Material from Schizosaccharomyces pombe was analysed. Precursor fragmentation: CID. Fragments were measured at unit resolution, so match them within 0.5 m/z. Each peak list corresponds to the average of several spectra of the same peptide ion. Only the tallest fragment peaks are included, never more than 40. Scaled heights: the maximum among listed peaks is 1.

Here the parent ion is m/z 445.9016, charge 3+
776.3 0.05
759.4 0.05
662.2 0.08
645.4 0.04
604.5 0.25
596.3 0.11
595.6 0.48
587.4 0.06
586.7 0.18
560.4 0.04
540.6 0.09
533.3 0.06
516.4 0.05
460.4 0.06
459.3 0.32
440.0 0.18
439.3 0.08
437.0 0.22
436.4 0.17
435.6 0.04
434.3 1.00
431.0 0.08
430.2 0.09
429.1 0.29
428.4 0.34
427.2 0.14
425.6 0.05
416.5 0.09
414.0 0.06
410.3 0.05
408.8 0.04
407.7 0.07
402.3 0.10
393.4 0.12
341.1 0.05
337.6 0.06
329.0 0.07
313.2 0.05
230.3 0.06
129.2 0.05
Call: KQFEENTPSKK
Probability correct: 0.99
Mods: none
Chemical formula: C58H94N16O20
Calculated mass: 1334.6830 Da
Protein match: Cytochrome b-c1 complex subunit 6 (qcr6, O42932)
Order taken from the database: F3-E4, P8-K10
Marked peaks: y4+ (459.3); y4++ (230.3); y5+ +T (560.4); y6++ +N (337.6); y7++ +E (402.3); y9++ +FE (540.6); y10++ +Q (604.5); b4+ (533.3); b5+ +E (662.2); b6+ +N (776.3); b7++ +T (439.3); b10++ +PSK (595.6); y7-H2O++ (393.4); b6-NH3+ (759.4); b10-H2O++ or b10-NH3++ (586.7); precursor-H2O+++ (440.0); y4+ isotope (460.4)